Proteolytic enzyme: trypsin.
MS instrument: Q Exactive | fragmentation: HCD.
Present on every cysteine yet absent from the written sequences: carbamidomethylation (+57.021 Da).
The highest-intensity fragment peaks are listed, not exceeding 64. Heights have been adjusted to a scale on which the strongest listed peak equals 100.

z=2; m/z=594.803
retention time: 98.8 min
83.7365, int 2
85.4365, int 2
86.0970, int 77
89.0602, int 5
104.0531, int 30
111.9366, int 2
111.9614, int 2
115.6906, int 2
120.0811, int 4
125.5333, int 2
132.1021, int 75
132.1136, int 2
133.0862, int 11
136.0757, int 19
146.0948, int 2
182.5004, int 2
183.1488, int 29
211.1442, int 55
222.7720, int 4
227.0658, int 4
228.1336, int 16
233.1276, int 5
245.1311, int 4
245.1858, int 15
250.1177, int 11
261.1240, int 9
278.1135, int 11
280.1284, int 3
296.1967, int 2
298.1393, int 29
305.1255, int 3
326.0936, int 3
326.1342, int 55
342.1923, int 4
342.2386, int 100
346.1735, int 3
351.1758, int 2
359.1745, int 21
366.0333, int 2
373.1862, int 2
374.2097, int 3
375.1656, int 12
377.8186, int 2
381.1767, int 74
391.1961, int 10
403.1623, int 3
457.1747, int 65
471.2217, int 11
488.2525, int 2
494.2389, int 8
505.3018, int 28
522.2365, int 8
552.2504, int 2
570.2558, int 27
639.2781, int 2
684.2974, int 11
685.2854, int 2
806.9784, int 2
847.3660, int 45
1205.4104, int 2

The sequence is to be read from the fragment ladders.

Precursor m/z 594.803, charge 2+, neutral mass 1187.591 Da.

We read the y series from the C-terminus, starting from water plus a proton (19.018):
y1 132.1021: +113.0843 = L/I
y2 245.1858: +113.0837 = L/I
y3 342.2386: +97.0528 = P
y4 505.3018: +163.0632 = Y
Gap from the last y ion to MH+: 683.30 = a gap, not read here

b series read N-terminus first; origin at a proton (1.007):
b(n) 227.0658: +226.0585 = a gap, not read here
b(n) 326.1342: +99.0684 = V
b(n) 457.1747: +131.0405 = M
b(n) 570.2558: +113.0811 = L/I
b(n) 684.2974: +114.0416 = N
b(n) 847.3660: +163.0686 = Y
Remaining mass between the last b ion and MH+ - H2O: 323.22 = a gap, not read here

These steps get as far as <gap 226.0585>VMLNYPLL, leaving the gaps open. Read L as L or I.

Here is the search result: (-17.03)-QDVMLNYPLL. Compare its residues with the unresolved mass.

226.0585 Da is (-17.03)-QD, whose residues add up to 226.059.
The whole peptide comes to 1187.590 Da, against 1187.591 measured.

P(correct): 99%
Assignments: 342.2386 y3; 86.0970 immonium L/I; 132.1021 y1; 457.1747 b4; 211.1442 internal-PL; 326.1342 b3; 847.3660 b7; 104.0531 immonium M; 298.1393 a3; 183.1488 internal-PL-CO; 505.3018 y4; 570.2558 b5; 359.1745 internal-MLN; 136.0757 immonium Y; 228.1336 internal-LN; 245.1858 y2; 375.1656 internal-NYP; 684.2974 b6; 278.1135 internal-NY; 250.1177 internal-NY-CO; 391.1961 internal-LNY; 261.1240 internal-YP; 522.2365 internal-MLNY; 233.1276 internal-YP-CO; 227.0658 b2; 245.1311 internal-ML; 374.2097 internal-YPL; 552.2504 b5-H2O; 488.2525 internal-LNYP